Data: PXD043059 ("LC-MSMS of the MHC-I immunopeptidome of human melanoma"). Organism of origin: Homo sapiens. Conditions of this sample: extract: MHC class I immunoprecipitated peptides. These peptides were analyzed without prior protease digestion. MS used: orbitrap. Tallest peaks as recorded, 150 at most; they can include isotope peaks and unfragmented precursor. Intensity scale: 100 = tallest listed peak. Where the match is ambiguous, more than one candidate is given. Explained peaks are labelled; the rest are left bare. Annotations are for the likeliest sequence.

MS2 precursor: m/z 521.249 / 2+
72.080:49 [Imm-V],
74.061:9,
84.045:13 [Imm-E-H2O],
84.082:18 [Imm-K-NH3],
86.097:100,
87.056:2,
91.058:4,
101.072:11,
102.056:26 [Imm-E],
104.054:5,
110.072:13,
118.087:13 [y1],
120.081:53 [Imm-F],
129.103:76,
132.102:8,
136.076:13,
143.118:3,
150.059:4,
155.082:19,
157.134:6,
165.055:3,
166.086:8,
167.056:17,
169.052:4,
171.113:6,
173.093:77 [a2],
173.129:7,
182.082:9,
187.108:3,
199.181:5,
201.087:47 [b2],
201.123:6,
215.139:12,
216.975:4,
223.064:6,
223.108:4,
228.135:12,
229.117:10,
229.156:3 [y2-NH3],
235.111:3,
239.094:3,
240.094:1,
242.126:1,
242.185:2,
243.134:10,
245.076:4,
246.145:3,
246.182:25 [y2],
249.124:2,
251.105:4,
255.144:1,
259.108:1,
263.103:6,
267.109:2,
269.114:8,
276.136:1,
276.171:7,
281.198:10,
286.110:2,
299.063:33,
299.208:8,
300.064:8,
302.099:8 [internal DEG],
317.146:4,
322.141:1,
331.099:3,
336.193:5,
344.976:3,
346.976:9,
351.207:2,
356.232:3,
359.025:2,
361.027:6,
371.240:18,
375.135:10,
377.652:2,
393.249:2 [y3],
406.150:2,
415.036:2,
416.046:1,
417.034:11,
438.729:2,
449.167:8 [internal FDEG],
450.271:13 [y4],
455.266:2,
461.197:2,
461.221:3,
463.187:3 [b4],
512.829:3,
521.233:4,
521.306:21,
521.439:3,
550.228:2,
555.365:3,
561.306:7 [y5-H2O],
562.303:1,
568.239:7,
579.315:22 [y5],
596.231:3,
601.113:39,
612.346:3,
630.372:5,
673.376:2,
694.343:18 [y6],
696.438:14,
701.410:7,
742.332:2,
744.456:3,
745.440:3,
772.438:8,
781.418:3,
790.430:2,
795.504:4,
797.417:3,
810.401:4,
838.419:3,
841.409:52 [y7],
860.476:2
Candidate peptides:
1. AEFDEGFKV (prob. 99%)
Modifications: none
Calculated monoisotopic mass: 1040.4815 Da
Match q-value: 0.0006
Precursor neutral mass: 1040.483 Da